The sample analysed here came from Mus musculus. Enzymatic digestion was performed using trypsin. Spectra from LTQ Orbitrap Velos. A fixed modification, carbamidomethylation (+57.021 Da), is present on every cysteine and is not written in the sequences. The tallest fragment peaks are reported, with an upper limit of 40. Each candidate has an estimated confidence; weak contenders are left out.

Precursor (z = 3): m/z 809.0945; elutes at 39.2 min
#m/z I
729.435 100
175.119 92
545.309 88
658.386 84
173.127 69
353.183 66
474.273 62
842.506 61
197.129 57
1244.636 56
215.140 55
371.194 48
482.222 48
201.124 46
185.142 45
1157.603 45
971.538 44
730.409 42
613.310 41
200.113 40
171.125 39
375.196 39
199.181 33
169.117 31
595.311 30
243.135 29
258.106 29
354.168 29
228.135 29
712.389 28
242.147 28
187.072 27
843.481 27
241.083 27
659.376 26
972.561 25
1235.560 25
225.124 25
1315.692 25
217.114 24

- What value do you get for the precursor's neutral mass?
  2424.262 Da, i.e. (m/z − 1.00728) × 3.

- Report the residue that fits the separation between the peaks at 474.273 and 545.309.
  Gap: 71.036 | Match: alanine (A) | Residue mass: 71.037

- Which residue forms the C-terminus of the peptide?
  The residue is arginine (R).

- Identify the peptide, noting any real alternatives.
    ELQELVQAQAASGEELALAVAER: 99%

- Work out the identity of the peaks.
  - y1 +R, 175.12
- y3 +AE, 375.20
- y4 +V, 474.27
- y5 +A, 545.31
- y6 +L, 658.39
- y7 +A, 729.44
- y8 +L, 842.51
- y9 +E, 971.54
- y11 +GE, 1157.60
- y12 +S, 1244.64
- y13 +A, 1315.69
- b2 +EL, 243.14
- b3 +Q, 371.19
- b5 +EL, 613.31
- b6 +V, 712.39
- b2-H2O, 225.12
- b3-H2O, 353.18
- b3-NH3, 354.17
- b4-H2O, 482.22
- b5-H2O, 595.31
- a2, 215.14
- int. GE, 187.07
- int. VQ, 228.14

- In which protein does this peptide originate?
  Retinaldehyde-binding protein 1 (Rlbp1, Q9Z275), residues 65 to 87.

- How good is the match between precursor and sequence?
  The error is +5.0 ppm, given a calculated m/z of 809.0905.

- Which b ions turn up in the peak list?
  b2, b3, b5 and b6.